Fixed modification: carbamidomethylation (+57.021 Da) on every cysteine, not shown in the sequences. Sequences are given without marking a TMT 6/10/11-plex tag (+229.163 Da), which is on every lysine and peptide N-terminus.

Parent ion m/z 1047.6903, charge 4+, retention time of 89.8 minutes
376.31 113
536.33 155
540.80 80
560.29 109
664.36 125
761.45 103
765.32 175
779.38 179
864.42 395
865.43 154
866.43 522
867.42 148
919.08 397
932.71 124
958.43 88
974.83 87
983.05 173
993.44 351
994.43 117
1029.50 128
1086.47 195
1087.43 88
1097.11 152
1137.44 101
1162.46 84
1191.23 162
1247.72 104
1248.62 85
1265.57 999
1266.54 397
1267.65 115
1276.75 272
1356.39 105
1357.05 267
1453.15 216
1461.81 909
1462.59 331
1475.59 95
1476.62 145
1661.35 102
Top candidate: NNCFVESGQPICGNGMVEQGEECDCGYSDQCK via the M+1 peak
P(correct): 0.75
Alternative assignments: NNCFVESGQPICGN[Deamidated]GMVEQGEECDCGYSDQCK, 0.10
Neutral mass: 4186.732 Da (M+1 peak)
Peak identities (best match): 376.31 = y1; 536.33 = y2; 664.36 = y3; 779.38 = y4; 866.43 = y5; 1029.50 = y6; 1086.47 = y7; 919.08 = y13^2; 983.05 = y14^2; 1097.11 = y16^2; 1162.46 = y17^2; 1191.23 = y18^2; 1276.75 = y20^2; 1356.39 = y21^2; 1461.81 = y23^2; 765.32 = b4; 864.42 = b5; 993.44 = b6; 540.80 = b7^2; 1137.44 = b8; 1265.57 = b9; 1475.59 = b11; 1661.35 = b27^2; 761.45 = y10^2 or y4-18; 865.43 = b5+i; 867.42 = y5+i; 994.43 = b6+i; 1087.43 = y7+i; 1266.54 = b9+i

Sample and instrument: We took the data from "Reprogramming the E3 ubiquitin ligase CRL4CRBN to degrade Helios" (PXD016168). The specimen is from Homo sapiens. Experimental condition: run type: fraction series; strain: Jurkat; material: cells; health: T-cell acute lymphoblastic leukemia cell line; time: 4 hours; tmt channels: vehicle (DMSO) x3, ALV1 1 µM, ALV2 1 µM; fraction: 6. For digestion, trypsin was used. For these measurements the instrument was Orbitrap Fusion Lumos and fragmentation was done by CID. Expect fragment mass errors of up to 0.5 m/z.